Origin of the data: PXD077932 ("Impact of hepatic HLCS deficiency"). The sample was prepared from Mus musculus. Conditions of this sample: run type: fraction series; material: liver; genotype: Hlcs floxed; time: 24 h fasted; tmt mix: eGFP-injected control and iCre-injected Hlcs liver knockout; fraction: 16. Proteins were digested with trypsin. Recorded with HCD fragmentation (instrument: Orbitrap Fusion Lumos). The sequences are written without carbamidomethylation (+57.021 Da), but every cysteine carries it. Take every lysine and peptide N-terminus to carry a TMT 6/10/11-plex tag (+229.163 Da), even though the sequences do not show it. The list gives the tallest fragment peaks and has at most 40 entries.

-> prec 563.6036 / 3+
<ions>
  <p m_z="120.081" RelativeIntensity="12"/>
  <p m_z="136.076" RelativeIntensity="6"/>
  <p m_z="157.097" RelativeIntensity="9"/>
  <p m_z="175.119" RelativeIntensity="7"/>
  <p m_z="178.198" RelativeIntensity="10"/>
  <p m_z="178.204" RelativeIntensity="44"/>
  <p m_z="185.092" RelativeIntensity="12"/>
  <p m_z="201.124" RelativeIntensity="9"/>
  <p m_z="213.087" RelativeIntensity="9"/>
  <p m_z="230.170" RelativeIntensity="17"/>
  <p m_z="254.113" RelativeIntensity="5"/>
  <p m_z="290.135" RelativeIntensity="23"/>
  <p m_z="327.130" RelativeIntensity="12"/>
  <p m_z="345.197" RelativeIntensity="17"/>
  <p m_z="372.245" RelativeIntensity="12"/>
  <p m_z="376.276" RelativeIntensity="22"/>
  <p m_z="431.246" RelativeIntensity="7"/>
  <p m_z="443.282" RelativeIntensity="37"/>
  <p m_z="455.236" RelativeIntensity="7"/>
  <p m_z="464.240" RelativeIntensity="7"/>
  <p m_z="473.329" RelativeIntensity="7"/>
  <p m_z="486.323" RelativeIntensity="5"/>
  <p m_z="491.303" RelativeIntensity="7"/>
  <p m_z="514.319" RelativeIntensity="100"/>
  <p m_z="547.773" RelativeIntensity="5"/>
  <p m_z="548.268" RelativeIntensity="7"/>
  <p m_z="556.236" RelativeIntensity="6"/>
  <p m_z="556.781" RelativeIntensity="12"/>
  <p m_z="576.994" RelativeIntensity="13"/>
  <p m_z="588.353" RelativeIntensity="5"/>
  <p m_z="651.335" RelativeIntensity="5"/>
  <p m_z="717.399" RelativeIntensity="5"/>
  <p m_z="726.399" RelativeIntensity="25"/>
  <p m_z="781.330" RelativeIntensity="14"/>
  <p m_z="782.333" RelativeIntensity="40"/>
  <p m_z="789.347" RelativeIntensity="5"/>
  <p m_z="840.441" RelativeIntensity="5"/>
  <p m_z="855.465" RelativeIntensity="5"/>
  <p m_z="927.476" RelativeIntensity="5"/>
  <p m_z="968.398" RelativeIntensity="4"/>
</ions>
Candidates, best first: {"AAAAPDNSNAASEPSS": "fairly high"}
Modified residues: only the fixed ones
Calculated mass: 1687.7852 Da
Cleavages seen: 7 of 15
Observed mass: 1687.789 Da
Residues whose order the peaks leave open: A1-A2, P5-D6, N9-E13, P14-S16
Annotation: 514.319 b4 | 443.282 b3 | 726.399 b6 | 290.135 y3 | 230.170 cleaved tag | 372.245 b2 | 327.130 int(PDN) | 840.441 b7 | 486.323 a4 | 927.476 b8